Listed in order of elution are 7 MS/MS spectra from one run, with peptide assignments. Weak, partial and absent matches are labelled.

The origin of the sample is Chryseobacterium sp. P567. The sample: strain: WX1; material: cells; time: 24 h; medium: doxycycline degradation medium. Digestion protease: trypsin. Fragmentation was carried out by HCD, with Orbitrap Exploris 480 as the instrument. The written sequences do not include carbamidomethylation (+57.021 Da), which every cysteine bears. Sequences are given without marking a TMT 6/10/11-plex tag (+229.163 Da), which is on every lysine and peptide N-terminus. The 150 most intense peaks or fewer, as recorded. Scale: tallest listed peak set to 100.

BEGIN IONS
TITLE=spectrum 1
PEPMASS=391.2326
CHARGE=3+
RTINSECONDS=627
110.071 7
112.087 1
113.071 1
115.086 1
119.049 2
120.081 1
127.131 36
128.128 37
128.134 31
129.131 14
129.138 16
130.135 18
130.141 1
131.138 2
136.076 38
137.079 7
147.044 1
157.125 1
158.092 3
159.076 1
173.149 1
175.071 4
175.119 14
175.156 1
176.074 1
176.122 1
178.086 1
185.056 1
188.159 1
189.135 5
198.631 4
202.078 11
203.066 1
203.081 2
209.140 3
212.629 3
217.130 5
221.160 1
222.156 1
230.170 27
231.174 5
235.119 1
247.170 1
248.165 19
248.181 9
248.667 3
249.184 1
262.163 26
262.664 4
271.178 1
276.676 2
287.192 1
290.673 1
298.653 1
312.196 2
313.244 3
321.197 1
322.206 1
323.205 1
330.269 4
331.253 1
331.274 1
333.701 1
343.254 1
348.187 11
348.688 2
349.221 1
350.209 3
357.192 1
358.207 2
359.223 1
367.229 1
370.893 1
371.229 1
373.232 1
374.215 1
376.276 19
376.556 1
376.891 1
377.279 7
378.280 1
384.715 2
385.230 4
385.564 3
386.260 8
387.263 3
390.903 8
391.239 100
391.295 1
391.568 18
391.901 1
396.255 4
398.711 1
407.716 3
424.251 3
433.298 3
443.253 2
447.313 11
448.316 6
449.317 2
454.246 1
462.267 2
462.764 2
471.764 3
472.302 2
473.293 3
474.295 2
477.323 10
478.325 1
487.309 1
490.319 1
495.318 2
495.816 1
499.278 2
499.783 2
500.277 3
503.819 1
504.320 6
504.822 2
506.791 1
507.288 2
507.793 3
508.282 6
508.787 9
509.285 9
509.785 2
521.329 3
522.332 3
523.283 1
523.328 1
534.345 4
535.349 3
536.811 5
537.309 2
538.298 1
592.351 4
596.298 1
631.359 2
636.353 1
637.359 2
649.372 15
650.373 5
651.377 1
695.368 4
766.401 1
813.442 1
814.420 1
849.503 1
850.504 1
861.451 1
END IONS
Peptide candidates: no reliable match

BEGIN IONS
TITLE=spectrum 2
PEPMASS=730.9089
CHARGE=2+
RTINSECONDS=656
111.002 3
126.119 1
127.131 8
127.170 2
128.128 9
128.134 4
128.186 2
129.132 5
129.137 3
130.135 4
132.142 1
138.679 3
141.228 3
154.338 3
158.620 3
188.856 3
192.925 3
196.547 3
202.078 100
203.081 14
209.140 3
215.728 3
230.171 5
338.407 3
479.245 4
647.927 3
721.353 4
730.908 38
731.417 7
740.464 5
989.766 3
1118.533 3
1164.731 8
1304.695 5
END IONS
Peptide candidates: no peptide assigned

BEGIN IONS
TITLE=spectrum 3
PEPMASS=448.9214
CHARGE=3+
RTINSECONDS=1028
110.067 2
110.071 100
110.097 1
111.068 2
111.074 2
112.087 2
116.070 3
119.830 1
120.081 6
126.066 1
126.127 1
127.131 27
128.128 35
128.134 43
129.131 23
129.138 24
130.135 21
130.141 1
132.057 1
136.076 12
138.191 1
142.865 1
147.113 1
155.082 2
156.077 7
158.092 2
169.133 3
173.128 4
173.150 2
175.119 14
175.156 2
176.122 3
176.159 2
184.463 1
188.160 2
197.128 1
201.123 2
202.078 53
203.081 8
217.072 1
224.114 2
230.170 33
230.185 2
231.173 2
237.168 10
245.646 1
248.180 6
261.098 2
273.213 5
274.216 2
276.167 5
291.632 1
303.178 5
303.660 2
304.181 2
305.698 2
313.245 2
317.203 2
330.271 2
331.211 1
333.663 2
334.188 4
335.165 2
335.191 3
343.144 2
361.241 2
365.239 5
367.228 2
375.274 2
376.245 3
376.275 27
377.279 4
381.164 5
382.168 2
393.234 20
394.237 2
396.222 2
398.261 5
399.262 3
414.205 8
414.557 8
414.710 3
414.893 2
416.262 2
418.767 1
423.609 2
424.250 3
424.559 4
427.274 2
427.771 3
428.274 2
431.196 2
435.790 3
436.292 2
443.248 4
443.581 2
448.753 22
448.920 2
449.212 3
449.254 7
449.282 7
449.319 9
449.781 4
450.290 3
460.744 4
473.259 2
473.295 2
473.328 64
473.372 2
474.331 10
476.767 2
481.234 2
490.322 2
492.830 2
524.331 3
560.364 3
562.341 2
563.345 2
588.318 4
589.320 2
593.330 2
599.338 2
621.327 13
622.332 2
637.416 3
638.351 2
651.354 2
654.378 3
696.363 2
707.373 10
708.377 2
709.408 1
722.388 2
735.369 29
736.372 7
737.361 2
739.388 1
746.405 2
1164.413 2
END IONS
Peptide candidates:
#1 YPMNHPK, probability 45%
Ions assigned:
ion	m/z
y1 +K	376.28
y2 +P	473.33
y2^2	237.17
y3^2 +H	305.70
y6^2 +PMN	476.77
b1 +Y	393.23
b3 +PM	621.33
b4 +N	735.37
a1	365.24
a3	593.33
a4	707.37
precursor-NH3^3	443.25
precursor^3	448.92
int. PMN	343.14
Imm-H	110.07
Imm-Y	136.08
tag ion	230.17
reporter	126.13
reporter	127.13
reporter	128.13
reporter	128.13
reporter	129.13
reporter	129.14
reporter	130.14
reporter	130.14
Imm-H isotope	111.07
tag ion isotope	231.17
y1 isotope	377.28
b1 isotope	394.24
precursor-NH3^3 isotope	443.58
y2 isotope	474.33
b3 isotope	622.33
a4 isotope	708.38
b4 isotope	736.37

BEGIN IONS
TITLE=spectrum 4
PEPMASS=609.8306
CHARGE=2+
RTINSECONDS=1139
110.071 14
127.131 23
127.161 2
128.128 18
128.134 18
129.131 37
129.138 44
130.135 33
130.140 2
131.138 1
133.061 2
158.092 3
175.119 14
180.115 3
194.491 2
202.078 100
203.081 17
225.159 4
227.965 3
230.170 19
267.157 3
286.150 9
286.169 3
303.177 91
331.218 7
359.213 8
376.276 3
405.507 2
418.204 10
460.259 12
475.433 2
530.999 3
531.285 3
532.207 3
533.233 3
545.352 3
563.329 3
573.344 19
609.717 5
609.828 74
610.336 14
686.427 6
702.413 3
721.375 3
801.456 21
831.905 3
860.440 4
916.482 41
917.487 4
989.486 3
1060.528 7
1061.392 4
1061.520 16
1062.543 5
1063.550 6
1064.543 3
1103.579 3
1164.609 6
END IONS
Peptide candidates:
#1 ETIIDDQR, probability 95%
Ions assigned:
ion	m/z
y1 +R	175.12
y2 +Q	303.18
y3 +D	418.20
y4 +D	533.23
y7 +TII	860.44
b1 +E	359.21
b2 +T	460.26
b3 +I	573.34
b4 +I	686.43
b5 +D	801.46
b6 +D	916.48
y1-NH3	158.09
y2-NH3	286.15
a1	331.22
a3	545.35
precursor^2	609.83
tag ion	230.17
reporter	127.13
reporter	128.13
reporter	128.13
reporter	129.13
reporter	129.14
reporter	130.14
reporter	130.14
reporter	131.14
precursor^2 isotope	610.34
b6 isotope	917.49

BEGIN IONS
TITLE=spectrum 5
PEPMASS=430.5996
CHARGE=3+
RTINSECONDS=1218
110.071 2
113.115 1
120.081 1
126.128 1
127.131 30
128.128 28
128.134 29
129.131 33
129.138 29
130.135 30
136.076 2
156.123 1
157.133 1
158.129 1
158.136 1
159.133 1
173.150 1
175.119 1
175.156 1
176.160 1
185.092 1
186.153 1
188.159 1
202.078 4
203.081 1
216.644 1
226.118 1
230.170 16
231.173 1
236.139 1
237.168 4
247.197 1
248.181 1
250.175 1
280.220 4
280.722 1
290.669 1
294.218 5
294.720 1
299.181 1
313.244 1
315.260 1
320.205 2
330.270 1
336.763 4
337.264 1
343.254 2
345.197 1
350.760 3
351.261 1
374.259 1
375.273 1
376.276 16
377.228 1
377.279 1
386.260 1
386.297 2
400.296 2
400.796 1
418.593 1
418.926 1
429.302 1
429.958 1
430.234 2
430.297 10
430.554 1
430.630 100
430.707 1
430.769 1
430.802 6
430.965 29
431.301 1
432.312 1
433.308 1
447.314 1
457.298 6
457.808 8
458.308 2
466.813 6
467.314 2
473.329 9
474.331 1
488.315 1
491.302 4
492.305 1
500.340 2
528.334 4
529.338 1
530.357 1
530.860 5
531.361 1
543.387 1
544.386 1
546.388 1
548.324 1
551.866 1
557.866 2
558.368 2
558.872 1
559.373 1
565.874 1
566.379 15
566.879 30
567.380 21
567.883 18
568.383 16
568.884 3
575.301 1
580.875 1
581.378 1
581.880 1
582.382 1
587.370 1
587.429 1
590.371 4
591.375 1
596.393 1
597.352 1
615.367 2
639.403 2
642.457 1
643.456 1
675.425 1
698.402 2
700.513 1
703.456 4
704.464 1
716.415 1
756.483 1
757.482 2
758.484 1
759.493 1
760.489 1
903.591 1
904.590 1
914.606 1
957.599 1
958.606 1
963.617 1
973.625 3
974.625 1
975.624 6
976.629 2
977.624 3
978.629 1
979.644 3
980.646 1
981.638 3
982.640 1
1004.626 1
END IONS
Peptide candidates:
#1 LNASTTPK, probability 90%
Ions assigned:
ion	m/z
y1 +K	376.28
y2 +P	473.33
y2^2	237.17
y4 +TT	675.43
b1 +L	343.25
b2 +N	457.30
b3 +A	528.33
b4 +S	615.37
b5 +T	716.42
b4-H2O	597.35
b5-H2O	698.40
a1	315.26
a3	500.34
a4	587.37
tag ion	230.17
reporter	126.13
reporter	127.13
reporter	128.13
reporter	128.13
reporter	129.13
reporter	129.14
reporter	130.14
tag ion isotope	231.17
y1 isotope	377.28
y2 isotope	474.33
b3 isotope	529.34

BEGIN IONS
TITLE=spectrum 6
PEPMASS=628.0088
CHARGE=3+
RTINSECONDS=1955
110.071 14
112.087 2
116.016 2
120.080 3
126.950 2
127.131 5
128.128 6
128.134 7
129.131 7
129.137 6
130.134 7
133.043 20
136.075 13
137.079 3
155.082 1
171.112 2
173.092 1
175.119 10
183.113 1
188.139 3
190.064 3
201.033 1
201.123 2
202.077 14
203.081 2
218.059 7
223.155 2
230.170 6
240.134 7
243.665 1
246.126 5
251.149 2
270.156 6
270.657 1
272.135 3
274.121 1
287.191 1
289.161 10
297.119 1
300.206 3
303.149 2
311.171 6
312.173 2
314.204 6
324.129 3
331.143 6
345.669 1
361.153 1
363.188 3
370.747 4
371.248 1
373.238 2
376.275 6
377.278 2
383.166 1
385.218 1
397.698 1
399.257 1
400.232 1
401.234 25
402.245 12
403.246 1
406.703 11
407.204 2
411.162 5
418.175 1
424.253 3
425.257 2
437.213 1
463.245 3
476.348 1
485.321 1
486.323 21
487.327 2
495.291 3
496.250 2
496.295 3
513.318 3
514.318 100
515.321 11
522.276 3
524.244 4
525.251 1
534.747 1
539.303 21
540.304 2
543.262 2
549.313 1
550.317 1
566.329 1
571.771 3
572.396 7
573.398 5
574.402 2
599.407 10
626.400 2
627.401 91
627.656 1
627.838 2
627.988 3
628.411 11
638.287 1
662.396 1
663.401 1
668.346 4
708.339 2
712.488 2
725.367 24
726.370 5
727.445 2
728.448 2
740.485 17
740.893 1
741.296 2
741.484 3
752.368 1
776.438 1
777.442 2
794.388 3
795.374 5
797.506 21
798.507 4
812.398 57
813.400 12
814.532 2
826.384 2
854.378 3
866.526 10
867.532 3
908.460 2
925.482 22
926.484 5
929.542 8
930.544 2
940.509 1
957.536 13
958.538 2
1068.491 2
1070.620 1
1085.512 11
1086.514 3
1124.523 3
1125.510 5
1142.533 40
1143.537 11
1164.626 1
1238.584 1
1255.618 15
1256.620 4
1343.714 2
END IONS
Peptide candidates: no peptide assigned

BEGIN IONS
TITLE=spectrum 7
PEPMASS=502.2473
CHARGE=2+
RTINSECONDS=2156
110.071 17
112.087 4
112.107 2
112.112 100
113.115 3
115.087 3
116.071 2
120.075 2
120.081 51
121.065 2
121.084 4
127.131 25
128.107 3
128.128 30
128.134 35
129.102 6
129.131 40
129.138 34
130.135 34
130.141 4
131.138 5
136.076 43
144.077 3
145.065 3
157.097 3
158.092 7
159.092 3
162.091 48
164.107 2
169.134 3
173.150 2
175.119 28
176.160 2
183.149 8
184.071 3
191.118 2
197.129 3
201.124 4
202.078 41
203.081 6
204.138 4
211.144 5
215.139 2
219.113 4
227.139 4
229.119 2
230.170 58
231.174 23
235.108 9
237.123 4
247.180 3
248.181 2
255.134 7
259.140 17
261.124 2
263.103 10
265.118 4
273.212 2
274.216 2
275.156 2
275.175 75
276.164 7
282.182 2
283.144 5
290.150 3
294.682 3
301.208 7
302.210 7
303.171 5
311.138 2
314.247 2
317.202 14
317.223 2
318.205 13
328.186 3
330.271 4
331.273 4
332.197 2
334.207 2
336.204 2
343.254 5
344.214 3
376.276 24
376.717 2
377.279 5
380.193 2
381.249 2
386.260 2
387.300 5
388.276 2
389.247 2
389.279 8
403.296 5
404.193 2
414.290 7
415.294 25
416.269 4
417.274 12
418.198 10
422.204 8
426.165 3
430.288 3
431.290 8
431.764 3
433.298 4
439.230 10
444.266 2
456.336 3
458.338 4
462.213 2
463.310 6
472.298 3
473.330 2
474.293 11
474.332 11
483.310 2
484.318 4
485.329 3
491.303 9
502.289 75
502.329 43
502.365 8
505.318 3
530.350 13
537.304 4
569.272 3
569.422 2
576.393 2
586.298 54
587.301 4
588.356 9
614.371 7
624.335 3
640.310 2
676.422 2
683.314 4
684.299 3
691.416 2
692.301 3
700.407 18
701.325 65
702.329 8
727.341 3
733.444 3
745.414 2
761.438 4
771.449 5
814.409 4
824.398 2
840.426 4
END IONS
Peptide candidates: no peptide assigned